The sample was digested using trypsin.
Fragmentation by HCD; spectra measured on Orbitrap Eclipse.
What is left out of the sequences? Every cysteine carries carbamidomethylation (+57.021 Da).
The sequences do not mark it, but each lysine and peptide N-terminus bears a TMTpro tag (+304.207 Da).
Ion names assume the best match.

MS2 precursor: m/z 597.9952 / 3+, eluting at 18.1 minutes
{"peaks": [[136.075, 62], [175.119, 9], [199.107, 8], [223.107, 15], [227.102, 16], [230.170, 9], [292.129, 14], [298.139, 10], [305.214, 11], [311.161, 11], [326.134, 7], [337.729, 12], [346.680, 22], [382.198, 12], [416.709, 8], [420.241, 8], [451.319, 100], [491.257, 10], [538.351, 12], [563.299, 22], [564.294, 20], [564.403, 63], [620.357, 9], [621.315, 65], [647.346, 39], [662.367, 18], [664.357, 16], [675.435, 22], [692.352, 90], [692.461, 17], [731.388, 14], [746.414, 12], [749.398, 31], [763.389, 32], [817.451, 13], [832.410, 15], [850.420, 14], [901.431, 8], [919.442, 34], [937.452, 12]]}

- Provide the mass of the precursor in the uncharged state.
  It comes to 1790.964 Da, via (m/z − 1.00728) × 3.

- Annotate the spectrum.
  451.319 y1; 564.403 y2; 692.461 y3; 564.294 b3; 621.315 b4; 692.352 b5; 763.389 b6; 850.420 b7; 937.452 b8; 675.435 y3-NH3; 832.410 b7-H2O; 919.442 b8-H2O; 664.357 a5; 292.129 internal-YQ; 136.075 immonium Y; 305.214 cleaved tag

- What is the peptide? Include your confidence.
  GSDGAASSYQLK (99%)

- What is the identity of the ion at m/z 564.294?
  Identity of m/z 564.294: b3 - the first 3 residues (GSD), charge 1+.

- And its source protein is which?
  Dynactin subunit 1 (DCTN1, Q14203), residues 350 to 361.

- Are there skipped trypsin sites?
  No missed sites.